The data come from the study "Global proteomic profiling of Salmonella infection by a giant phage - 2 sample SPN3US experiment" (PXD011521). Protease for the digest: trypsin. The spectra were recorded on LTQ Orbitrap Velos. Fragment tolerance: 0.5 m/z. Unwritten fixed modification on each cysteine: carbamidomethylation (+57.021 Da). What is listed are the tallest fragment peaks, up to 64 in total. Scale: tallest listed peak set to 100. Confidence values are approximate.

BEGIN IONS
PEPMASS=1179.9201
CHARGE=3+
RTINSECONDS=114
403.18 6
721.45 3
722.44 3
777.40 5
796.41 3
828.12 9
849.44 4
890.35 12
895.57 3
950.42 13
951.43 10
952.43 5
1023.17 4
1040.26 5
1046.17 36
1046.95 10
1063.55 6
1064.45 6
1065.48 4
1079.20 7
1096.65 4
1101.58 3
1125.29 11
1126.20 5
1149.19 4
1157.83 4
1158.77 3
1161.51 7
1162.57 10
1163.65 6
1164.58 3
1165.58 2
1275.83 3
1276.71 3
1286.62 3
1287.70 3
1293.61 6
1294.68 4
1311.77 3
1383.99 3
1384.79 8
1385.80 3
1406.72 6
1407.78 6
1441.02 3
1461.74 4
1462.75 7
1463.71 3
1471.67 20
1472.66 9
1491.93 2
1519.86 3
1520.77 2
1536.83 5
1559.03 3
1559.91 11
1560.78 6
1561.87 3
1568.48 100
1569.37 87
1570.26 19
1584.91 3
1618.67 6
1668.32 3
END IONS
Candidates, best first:
#1 GM[Oxidation]VVPGTLFEELGFNYIGPVDGHDVM[Oxidation]GLISTLK (fairly high)
PTMs: oxidation on M2 and oxidation on M26; Chemical formula: C160H249N37O49S2; Precursor error: -5.3 ppm; Intensity explained: 34%; Neutral mass: 3536.738 Da; Order taken from the database: G1-V4, G6-T7, L8-L12, N15-I17, G18-D21, G22-K33
Fragment matches: 1568.48 y29²⁺; 1046.17 y29³⁺; 890.35 a9; 1125.29 y21²⁺; 828.12 y16²⁺; 403.18 b4; 1023.17 y19²⁺; 1096.65 y20²⁺; 1519.86 y28²⁺; 1441.02 y26²⁺; 1286.62 y12